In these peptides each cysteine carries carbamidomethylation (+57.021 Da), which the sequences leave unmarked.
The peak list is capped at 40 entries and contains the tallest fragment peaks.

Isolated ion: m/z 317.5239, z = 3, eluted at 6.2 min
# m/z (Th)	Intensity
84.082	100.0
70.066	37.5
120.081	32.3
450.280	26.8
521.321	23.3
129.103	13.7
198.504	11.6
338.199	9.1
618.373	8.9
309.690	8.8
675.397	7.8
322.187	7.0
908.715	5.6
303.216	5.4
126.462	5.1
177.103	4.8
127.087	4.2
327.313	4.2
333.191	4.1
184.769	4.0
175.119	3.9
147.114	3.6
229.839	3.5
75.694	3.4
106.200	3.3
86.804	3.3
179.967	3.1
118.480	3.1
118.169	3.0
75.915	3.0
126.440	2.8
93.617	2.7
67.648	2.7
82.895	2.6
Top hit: KFGPAFRK [0.99]
Molecular formula: C46H71N13O9 | Matched intensity: 76% | Bond coverage: 6 of 7 | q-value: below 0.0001 | Protein's organism: Sordaria macrospora | Order not shown by the fragments: K1-F2
Marked peaks: 84.08 (imm. K-17); 70.07 (imm. P); 120.08 (imm. F); 450.28 (y3); 521.32 (y4); 129.10 (y1-18); 338.20 (y6^2+); 618.37 (y5); 309.69 (y5^2+); 675.40 (y6); 303.22 (y2); 333.19 (b3); 147.11 (y1)

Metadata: The sample was prepared from Sordaria macrospora. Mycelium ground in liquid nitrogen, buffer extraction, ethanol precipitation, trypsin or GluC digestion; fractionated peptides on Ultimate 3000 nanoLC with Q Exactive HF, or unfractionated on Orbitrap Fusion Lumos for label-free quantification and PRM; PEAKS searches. Sample details: strain: R19027 (wild type); genotype: wild type; genome: PRJNA391581; material: mycelium; time: 7 days; medium: BMM liquid medium; method: trypsin digestion, pH 8. The proteins were cleaved with trypsin.